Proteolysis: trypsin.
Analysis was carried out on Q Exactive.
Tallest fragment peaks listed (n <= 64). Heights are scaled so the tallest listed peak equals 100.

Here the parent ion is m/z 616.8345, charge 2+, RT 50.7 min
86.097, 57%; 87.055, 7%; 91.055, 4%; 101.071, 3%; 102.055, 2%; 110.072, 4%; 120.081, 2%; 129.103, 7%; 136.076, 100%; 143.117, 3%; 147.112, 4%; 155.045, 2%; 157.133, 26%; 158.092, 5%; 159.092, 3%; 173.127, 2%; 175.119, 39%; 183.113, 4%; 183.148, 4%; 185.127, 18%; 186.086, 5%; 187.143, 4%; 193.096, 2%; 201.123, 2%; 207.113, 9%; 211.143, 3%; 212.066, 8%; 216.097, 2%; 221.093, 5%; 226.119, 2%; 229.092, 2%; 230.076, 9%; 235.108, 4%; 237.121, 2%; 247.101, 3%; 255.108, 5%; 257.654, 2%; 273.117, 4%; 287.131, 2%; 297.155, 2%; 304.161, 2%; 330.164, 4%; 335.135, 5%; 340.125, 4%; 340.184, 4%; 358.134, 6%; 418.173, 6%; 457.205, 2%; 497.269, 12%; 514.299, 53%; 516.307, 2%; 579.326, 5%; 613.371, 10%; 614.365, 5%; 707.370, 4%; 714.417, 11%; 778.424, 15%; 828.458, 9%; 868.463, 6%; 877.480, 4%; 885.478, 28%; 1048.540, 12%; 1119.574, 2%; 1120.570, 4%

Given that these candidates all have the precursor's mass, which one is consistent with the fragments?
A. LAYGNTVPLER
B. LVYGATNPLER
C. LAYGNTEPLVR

The answer is LAYGNTVPLER, option A.

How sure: 0.99
Assignments: imm Y (136.08) | imm L/I (86.10) | y_4 (514.30) | y_1 (175.12) | y_8 (885.48) | a_2 (157.13) | b_2 (185.13) | y_9 (1048.54) | y_4-NH3 (497.27) | y_6 (714.42) | y_5 (613.37) | y_7 (828.46) | int(AY-CO) (207.11) | imm N (87.06) | y_8-NH3 (868.46) | int(YG) (221.09) | int(YGN) (335.14) | y_1-NH3 (158.09) | int(TV-H2O) (183.11) | int(PL-CO) (183.15) | int(AY) (235.11) | int(PLE) (340.18) | int(PL) (211.14) | int(YG-CO) (193.10) | y_2 (304.16) | int(NT) (216.10) | imm E (102.06) | y_10 (1119.57) | y_2-NH3 (287.13) | int(TV-CO) (173.13) | int(TV) (201.12)